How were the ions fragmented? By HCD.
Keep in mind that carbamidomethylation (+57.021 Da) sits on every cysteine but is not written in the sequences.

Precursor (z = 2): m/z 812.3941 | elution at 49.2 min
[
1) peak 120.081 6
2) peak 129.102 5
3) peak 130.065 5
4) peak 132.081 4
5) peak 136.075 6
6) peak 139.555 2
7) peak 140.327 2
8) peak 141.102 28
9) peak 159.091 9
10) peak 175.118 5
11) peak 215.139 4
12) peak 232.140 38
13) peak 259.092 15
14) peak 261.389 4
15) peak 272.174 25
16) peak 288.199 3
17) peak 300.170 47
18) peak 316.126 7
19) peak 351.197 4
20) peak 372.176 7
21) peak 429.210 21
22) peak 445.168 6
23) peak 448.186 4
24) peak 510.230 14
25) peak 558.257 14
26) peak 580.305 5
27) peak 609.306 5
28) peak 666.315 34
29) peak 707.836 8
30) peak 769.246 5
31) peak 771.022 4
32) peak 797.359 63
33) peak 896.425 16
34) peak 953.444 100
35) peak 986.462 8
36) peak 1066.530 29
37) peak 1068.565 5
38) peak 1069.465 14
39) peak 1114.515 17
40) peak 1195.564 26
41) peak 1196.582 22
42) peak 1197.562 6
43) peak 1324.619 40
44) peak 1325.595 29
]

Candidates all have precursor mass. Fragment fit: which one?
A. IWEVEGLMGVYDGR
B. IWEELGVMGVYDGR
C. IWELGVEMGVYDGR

(B)

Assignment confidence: very high
Annotation: 136.075 (immonium Y), 159.091 (immonium W), 175.118 (y1), 232.140 (y2), 259.092 (internal EE), 272.174 (a2), 300.170 (b2), 316.126 (internal WE), 372.176 (internal EEL), 429.210 (b3), 445.168 (internal WEE), 510.230 (y4), 558.257 (b4), 609.306 (y5), 666.315 (y6), 797.359 (y7), 896.425 (y8), 953.444 (y9), 1066.530 (y10), 1195.564 (y11), 1324.619 (y12)